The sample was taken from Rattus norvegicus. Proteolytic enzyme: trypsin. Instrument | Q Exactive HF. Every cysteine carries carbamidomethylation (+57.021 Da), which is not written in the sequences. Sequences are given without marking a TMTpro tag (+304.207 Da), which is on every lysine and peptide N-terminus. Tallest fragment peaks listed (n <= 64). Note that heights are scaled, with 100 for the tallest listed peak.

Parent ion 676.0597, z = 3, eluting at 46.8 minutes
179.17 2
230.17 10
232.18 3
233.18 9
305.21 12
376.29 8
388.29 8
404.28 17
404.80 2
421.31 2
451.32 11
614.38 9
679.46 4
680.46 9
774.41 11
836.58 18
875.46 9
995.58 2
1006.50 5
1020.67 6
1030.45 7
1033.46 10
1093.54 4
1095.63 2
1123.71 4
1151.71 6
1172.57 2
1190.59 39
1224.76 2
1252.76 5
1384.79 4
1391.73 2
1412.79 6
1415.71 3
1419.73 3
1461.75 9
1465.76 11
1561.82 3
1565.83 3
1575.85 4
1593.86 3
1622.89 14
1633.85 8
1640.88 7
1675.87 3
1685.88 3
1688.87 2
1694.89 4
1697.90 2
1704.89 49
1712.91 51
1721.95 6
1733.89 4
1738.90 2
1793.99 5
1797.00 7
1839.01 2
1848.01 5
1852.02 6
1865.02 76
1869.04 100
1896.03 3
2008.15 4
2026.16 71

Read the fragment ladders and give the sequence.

For precursor m/z 676.0597 and charge 3+: neutral mass 2025.157 Da.

y series from the C-terminal end, starting value H2O + H+ (19.018):
y1 451.32: +432.30 = K(+304.21)
y2 614.38: +163.06 = Y
y3 774.41: +160.03 = C(+57.02)
y4 875.46: +101.05 = T
y5 1006.50: +131.04 = M
y6 1093.54: +87.04 = S
y7 1190.59: +97.05 = P
y8 1622.89: +432.30 = K(+304.21)
The gap from the last y ion to the whole peptide (MH+) is 403.27, which corresponds to V with the terminal +304.21

Starting from a proton (1.007), the b series reads from the N-terminus:
b1 404.28: +403.27 = V with the terminal +304.21
b2 836.58: +432.30 = K(+304.21)
b4 1020.67: +184.09 = a gap consistent with P + S
b5 1151.71: +131.04 = M
b6 1252.76: +101.05 = T
b7 1412.79: +160.03 = C(+57.02)
b8 1575.85: +163.06 = Y
The gap from the last b ion to the whole peptide (MH+, less water) is 432.30, which corresponds to K(+304.21)

Result: VKPSMTCYK, 2025.157 Da (calculated).

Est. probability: 99%
Fragment matches:
- 2026.16: precursor+
- 1190.59: y7+
- 836.58: b2+
- 404.28: b1+
- 1622.89: y8+
- 305.21: intact tag
- 774.41: y3+
- 451.32: y1+
- 614.38: y2+
- 875.46: y4+
- 376.29: a1+
- 1020.67: b4+
- 1412.79: b7+
- 1151.71: b5+
- 1252.76: b6+
- 1006.50: y5+
- 1093.54: y6+
- 1123.71: a5+
- 1384.79: a7+
- 1575.85: b8+
- 1224.76: a6+
- 1172.57: y7-H2O+